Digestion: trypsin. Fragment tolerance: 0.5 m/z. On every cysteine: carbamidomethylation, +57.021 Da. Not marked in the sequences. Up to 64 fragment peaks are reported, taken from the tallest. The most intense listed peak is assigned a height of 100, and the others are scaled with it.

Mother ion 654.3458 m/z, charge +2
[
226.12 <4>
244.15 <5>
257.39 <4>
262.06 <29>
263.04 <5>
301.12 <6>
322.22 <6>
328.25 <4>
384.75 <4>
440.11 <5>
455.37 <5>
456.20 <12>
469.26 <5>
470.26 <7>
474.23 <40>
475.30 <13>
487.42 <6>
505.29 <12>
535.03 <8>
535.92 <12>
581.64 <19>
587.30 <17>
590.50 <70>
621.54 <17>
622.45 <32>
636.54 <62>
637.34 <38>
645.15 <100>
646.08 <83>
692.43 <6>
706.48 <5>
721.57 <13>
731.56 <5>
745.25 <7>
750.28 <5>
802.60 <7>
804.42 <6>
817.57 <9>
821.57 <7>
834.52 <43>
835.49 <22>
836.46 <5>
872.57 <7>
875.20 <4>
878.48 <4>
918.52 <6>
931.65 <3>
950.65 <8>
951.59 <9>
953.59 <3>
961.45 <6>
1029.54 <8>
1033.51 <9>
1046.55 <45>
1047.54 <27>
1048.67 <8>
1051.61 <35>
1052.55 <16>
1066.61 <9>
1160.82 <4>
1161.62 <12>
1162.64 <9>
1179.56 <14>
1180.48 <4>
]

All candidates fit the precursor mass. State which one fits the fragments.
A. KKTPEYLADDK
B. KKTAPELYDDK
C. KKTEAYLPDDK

Final answer: C, KKTEAYLPDDK.

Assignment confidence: high, 99%
Interpreted peaks: 244.15 = y2-H2O, 262.06 = y2, 456.20 = y4-H2O, 469.26 = b4-H2O, 470.26 = b4-NH3, 474.23 = y4, 475.30 = y4 iso1, 487.42 = b4, 587.30 = y5, 590.50 = y10^2+, 645.15 = p-H2O^2+, 750.28 = y6, 804.42 = y7-NH3, 834.52 = b7, 835.49 = b7 iso1, 931.65 = b8, 1029.54 = b9-NH3, 1033.51 = y9-H2O, 1046.55 = b9, 1047.54 = b9 iso1, 1051.61 = y9, 1052.55 = y9 iso1, 1161.62 = b10, 1162.64 = b10 iso1, 1179.56 = y10, 1180.48 = y10 iso1